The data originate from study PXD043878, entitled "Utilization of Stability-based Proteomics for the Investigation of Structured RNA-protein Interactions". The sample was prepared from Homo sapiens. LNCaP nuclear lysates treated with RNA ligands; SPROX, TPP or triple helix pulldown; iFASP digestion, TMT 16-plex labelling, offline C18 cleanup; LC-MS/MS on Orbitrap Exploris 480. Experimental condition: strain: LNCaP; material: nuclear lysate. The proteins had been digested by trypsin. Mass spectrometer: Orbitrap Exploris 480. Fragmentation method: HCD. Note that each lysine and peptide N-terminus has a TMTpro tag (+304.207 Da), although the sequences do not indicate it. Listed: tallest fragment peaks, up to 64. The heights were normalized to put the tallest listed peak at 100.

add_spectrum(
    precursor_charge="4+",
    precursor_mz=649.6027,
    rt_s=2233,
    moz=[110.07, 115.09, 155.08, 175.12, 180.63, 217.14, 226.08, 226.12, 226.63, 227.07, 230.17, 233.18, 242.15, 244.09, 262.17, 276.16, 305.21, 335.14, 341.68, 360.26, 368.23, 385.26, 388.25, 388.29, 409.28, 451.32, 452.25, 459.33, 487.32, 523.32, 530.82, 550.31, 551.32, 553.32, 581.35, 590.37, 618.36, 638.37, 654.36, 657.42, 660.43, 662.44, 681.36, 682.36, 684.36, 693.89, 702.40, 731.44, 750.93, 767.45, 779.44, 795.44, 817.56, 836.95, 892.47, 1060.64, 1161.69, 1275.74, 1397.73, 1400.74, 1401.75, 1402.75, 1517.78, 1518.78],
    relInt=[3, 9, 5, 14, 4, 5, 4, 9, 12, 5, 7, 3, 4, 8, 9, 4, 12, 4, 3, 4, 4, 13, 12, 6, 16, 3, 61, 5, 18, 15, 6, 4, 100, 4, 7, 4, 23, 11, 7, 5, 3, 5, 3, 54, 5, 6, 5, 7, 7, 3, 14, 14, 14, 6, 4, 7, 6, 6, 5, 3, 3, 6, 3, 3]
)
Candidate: M(+15.99)VMIQDGPQNTGADKPLR (very high)
Molecular formula: C98[13C]14H189N27[15N]4O34S2
Calculated monoisotopic mass: 2594.3806 Da
Bonds covered: 14 of 17
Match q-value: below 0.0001
Annotated peaks:
m/z 551.32: b2
m/z 452.25: b1
m/z 682.36: b3
m/z 618.36: b3-64
m/z 487.32: b2-64
m/z 409.28: y4(2+)
m/z 523.32: a2
m/z 779.44: y12(2+)
m/z 817.56: y4
m/z 175.12: y1
m/z 795.44: b4
m/z 385.26: y3
m/z 305.21: cleaved tag
m/z 638.37: y9(2+)
m/z 226.12: int PQ
m/z 244.09: int QD
m/z 654.36: a3
m/z 750.93: y11(2+)
m/z 1060.64: y7
m/z 581.35: y8(2+)
m/z 731.44: b4-64
m/z 1275.74: y9
m/z 530.82: y7(2+)
m/z 1161.69: y8
m/z 836.95: y13(2+)
m/z 693.89: y10-17(2+)
m/z 702.40: y10(2+)
m/z 155.08: int GP
m/z 892.47: y14-17(2+)
m/z 368.23: y3-17
m/z 242.15: int IQ
m/z 767.45: a4